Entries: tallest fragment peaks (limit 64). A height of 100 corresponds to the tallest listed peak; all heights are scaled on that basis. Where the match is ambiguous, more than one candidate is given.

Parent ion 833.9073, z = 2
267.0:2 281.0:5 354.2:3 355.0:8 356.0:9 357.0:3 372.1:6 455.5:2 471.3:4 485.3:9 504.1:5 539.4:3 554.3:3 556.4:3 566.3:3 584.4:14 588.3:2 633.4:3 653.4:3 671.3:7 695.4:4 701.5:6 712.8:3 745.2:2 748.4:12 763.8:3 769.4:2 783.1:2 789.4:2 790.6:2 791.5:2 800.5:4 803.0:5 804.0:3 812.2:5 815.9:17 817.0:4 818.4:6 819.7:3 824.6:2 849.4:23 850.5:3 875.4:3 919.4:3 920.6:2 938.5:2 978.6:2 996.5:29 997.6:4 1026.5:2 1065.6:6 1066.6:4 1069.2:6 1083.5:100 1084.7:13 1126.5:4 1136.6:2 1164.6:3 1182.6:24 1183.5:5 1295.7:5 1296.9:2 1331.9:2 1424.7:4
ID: LEELVSFTDEDIEK
Match confidence: 99%
Alternative assignments: none found
PTMs: none
Formula: C73H115N15O29
Species: Butyrivibrio fibrisolvens
Residues the ladder does not order: L1-E2, E10-K14
Peak annotations:
ion	m/z
y(9)	1083.5
y(8)	996.5
y(10)	1182.6
y(7)	849.4
b(5)	584.4
y(9) 13C	1084.7
y(6)	748.4
b(4)	485.3
b(6)	671.3
y(9)-H2O	1065.6
b(7)	818.4
y(10) 13C	1183.5
y(11)	1295.7
b(7)-H2O	800.5
y(8) 13C	997.6
y(12)	1424.7
y(12)^2	712.8
y(10)-H2O	1164.6
y(5)	633.4
y(7) 13C	850.5
a(5)	556.4
b(6)-H2O	653.4
b(8)	919.4
b(5)-H2O	566.3
b(3)-H2O	354.2
y(11) 13C	1296.9

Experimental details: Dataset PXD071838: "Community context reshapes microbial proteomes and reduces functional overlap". Protein digestion was performed with trypsin. Method used for fragmentation: CID. The fragment scans are low resolution (about ±0.5 m/z).